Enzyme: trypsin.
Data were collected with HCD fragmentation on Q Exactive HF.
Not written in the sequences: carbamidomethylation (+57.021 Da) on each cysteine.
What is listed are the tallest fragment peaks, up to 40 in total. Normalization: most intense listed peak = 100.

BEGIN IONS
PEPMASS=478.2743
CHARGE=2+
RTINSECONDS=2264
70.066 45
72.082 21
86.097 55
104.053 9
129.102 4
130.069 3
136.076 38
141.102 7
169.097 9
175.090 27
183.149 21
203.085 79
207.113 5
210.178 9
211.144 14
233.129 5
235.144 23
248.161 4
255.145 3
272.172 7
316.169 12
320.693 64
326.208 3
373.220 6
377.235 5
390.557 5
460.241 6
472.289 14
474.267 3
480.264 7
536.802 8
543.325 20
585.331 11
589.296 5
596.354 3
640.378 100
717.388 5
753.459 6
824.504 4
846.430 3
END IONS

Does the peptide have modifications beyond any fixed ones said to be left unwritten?
Negative.

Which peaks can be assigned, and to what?
272.172,y2
373.220,y3
472.289,y4
543.325,y5
640.378,y6
320.693,y6^2
753.459,y7
377.235,y7^2
824.504,y8
203.085,b2
316.169,b3
255.145,y2-NH3
175.090,a2
141.102,int. PA-CO
169.097,int. PA
183.149,int. LP-CO
211.144,int. LP
70.066,immonium P
72.082,immonium V
86.097,immonium L/I
104.053,immonium M

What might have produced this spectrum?
MALPAVTPR (0.99)
Further peaks fit a co-eluting peptide: VYPLLEKDELGR, charge 3, m/z 477.93; its peaks: y4 474.267, y5 589.296, y6 717.388, y7 846.430